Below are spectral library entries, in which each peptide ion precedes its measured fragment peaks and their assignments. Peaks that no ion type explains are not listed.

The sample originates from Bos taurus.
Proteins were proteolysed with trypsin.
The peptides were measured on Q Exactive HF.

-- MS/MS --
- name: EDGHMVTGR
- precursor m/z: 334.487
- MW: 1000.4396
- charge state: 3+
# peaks
72.081=999 "imm V"
74.061=354 "imm T"
84.045=793 "imm E-H2O"
88.039=76 "imm D"
102.055=181 "a1+"
104.053=379 "imm M"
110.071=363 "imm H"
112.087=76 "imm R-NH3"
158.092=195 "y1-NH3+"
159.076=36 "int(TG)"
167.095=131 "y3++"
173.128=38 "int(VT-CO)"
175.119=359 "y1+"
195.088=255 "int(GH)"
201.123=30 "int(VT)"
211.076=31 "b4-H2O++"
214.129=56 "y2-H2O+"
215.114=110 "y2-NH3+"
217.081=25 "a2+"
227.066=105 "b2-H2O+"
232.140=565 "y2+"
310.114=129 "int(DGH)"
315.176=49 "y3-H2O+"
316.162=75 "y3-NH3+"
326.128=71 "b6-H2O++"
350.681=174 "y6++"
370.186=39 "y7-H2O++"
376.657=34 "b7-H2O++"
379.193=158 "y7++"
414.246=43 "y4-H2O+"
421.146=975 "b4-H2O+"
427.700=75 "y8-H2O++"
432.256=348 "y4+"
436.707=153 "y8++"
545.286=26 "y5-H2O+"
552.187=257 "b5-H2O+"
563.296=316 "y5+"
651.256=30 "b6-H2O+"
Match probability: 99%

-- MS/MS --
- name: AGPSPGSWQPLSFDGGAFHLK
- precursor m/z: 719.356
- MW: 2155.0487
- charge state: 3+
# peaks
155.082=95 "int(GP)"
157.097=296 "int(PS-CO)"
159.092=157 "imm W"
167.081=183 "int(PS-H2O)"
183.149=314 "int(PL-CO)"
185.092=254 "int(PS)"
207.113=144 "int(SF-CO)"
211.144=157 "int(PL)"
224.102=93 "int(GPS-H2O)"
226.119=85 "b3+"
235.108=55 "int(SF)"
242.113=213 "int(GPS)"
251.151=74 "int(HL)"
260.197=141 "y2+"
274.120=51 "int(SW)"
280.165=145 "int(PLS-H2O)"
295.140=356 "b4-H2O+"
298.176=189 "int(PLS)"
313.152=224 "b4+"
315.146=106 "int(WQ)"
350.135=54 "int(SFD)"
365.207=54 "y7++"
397.257=235 "y3+"
422.721=60 "y8++"
426.196=45 "int(PSPGS)"
428.190=122 "int(PGSW)"
496.252=44 "y9++"
536.245=60 "b7-H2O+"
539.770=62 "y10++"
544.325=148 "y4+"
554.259=85 "b7+"
556.250=451 "int(PGSWQ)"
560.268=90 "int(PLSFD)"
615.358=67 "y5+"
635.836=61 "y12-H2O++"
644.838=251 "y12++"
672.378=112 "y6+"
700.358=93 "y13-NH3++"
722.324=106 "b8-H2O+"
729.403=658 "y7+"
740.335=315 "b8+"
826.425=58 "y8-H2O+"
844.430=585 "y8+"
850.383=225 "b9-H2O+"
868.394=628 "b9+"
913.954=69 "y17-NH3++"
922.461=426 "y17++"
991.497=430 "y9+"
1060.527=82 "b11-H2O+"
1078.529=999 "b11+"
1147.550=47 "b12-H2O+"
1191.612=113 "y11+"
1270.645=94 "y12-H2O+"
1288.669=766 "y12+"
1399.715=52 "y13-NH3+"
Match probability: 99%

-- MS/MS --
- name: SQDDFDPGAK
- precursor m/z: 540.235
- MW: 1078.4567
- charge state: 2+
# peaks
84.045=73 "imm Q-NH3"
84.081=66 "imm K-NH3"
88.040=31 "imm D"
101.071=75 "imm Q"
120.081=58 "imm F"
129.103=149 "y1-H2O+"
130.086=37 "y1-NH3+"
147.113=144 "y1+"
155.080=35 "int(PG)"
188.104=49 "a2+"
198.087=43 "b2-H2O+"
199.072=109 "b2-NH3+"
216.098=385 "b2+"
226.119=79 "int(PGA)"
275.170=49 "y3+"
314.098=43 "b3-NH3+"
331.122=44 "b3+"
354.213=48 "y4-H2O+"
372.224=999 "y4+"
429.126=37 "b4-NH3+"
487.246=40 "y5+"
634.319=81 "y6+"
749.346=65 "y7+"
864.369=244 "y8+"
Match probability: 99%

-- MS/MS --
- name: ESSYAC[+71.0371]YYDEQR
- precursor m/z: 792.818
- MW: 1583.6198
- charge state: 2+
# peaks
136.076=559 "imm Y"
158.093=95 "y1-NH3+"
175.119=146 "y1+"
199.073=109 "b2-H2O+"
223.107=201 "int(SY-CO)"
251.102=105 "int(SY)"
286.105=270 "b3-H2O+"
303.177=151 "y2+"
432.222=211 "y3+"
449.168=174 "b4-H2O+"
520.205=187 "b5-H2O+"
547.241=155 "y4+"
710.306=459 "y5+"
873.374=570 "y6+"
1047.421=999 "y7+"
1118.455=633 "y8+"
1281.510=162 "y9+"
Match probability: 99%